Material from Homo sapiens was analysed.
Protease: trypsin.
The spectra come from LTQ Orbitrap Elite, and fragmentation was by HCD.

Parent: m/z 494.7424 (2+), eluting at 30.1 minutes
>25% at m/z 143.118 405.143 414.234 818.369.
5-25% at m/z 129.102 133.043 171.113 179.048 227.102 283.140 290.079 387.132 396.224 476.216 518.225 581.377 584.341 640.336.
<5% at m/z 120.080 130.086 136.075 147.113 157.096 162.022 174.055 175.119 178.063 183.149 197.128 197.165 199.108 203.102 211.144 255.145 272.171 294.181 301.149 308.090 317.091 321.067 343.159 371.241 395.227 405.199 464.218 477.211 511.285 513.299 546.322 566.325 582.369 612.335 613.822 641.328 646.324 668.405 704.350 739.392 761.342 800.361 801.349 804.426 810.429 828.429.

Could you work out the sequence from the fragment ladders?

A neutral mass of 987.470 Da follows from the precursor at m/z 494.7424 with charge 2+.

We read the y series from the C-terminus, starting from water plus a proton (19.018):
y1 179.048: +160.030 = C(+57.02)
y2 308.090: +129.042 = E
y3 405.143: +97.053 = P
y4 518.225: +113.082 = L/I
y5 646.324: +128.099 = K
y6 761.342: +115.018 = D
y7 818.369: +57.027 = G
Step from the final y ion to the whole peptide (MH+): 170.11 = maybe A + V, or G + L/I; order not shown

Take a proton (1.007) as the start and read the b series from the N-terminus:
b2 171.113: +170.106 = maybe A + V, or G + L/I; order not shown
b4 343.159: +172.046 = maybe D + G; order not shown
b6 584.341: +241.182 = maybe K + L/I; order not shown
b8 810.429: +226.088 = maybe E + P; order not shown
From the end of the b ladder to the whole peptide (MH+, less water): 160.04 = C(+57.02)

Reading, N- to C-terminus: [gap 170.106]GDKLPEC[+57.0215] (unresolved stretches are given as masses). Mass does not tell L from I, so L stands for either.

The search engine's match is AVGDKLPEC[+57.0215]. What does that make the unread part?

AV accounts for the 170.106 gap (calc. 170.106).
Its calculated mass is 987.470 Da, and the precursor gives 987.470.

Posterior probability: 99%
Ion assignments: 129.102 -> internal VG-CO | 133.043 -> imm C(cam) | 143.118 -> a2 | 157.096 -> internal VG | 171.113 -> b2 | 179.048 -> y1 | 183.149 -> internal LP-CO | 199.108 -> internal PE-CO | 211.144 -> internal LP | 227.102 -> internal PE | 290.079 -> y2-H2O | 301.149 -> internal GDK | 308.090 -> y2 | 343.159 -> b4 | 387.132 -> y3-H2O | 405.143 -> y3 | 414.234 -> internal GDKL | 518.225 -> y4 | 566.325 -> b6-H2O | 584.341 -> b6 | 646.324 -> y5 | 761.342 -> y6 | 800.361 -> y7-H2O | 801.349 -> y7-NH3 | 810.429 -> b8 | 818.369 -> y7